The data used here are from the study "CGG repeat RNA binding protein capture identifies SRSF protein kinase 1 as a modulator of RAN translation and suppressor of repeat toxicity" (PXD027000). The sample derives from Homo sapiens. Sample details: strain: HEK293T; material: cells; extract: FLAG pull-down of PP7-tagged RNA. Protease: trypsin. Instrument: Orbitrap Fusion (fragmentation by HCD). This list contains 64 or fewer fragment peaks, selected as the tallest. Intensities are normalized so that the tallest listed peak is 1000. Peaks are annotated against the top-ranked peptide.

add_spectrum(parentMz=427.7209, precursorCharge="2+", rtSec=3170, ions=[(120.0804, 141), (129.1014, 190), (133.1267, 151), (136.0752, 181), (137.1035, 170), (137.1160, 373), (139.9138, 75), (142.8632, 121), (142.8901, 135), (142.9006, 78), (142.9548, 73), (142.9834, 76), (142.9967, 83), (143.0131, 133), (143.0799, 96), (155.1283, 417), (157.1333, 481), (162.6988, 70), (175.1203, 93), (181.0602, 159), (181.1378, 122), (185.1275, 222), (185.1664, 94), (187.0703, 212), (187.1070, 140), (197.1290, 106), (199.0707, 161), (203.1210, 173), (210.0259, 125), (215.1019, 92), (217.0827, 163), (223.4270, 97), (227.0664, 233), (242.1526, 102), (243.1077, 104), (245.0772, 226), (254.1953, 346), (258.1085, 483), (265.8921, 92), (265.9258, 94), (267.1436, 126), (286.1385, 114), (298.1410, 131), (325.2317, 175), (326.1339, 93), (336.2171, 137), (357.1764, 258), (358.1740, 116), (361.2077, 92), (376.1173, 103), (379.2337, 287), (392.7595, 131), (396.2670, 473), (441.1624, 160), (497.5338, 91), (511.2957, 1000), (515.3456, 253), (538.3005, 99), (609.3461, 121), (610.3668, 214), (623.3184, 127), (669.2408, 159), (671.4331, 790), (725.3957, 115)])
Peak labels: y1+ +K[+8.0142] 155.1283; y2+ +V 254.1953; y3+ +A 325.2317; y4+ +A 396.2670; y5+ +D 511.2957; y6+ +V 610.3668; y7+ +D 725.3957; b2+ +ED 245.0772; y1-H2O+ 137.1160; b2-H2O+ 227.0664; b3-H2O+ 326.1339; b4-H2O+ 441.1624; a2+ 217.0827; DAA internal 258.1085; VDA internal 286.1385; VDAA internal 357.1764
Potential peptides:
- EDVDAAVK[+8.0142], 99%
Modified residues: a heavy SILAC label on K8; Molecular formula: C29[13C]6H59N7[15N]2O15; Error: -0.0 ppm; Intensity explained: 40%; Cleavages seen: 7 of 7; Species: Homo sapiens; Residues whose order the peaks leave open: none